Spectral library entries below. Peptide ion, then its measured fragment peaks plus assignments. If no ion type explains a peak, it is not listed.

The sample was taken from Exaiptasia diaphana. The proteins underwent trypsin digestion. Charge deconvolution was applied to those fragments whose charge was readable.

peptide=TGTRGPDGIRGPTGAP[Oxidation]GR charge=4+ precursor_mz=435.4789
131.082:3 <a2>
159.078:3 <b2>
173.098:4 <y3++>
175.119:8 <y1>
232.141:4 <y2>
328.161:8 <y3-NH3>
345.189:24 <y3>
473.248:9 <b5>
671.347:3 <y7>
728.371:6 <y8>
1054.577:55 <y11>
1323.682:27 <b14>
1580.828:26 <y16>
1637.849:100 <y17>
Assignment confidence: high, 90%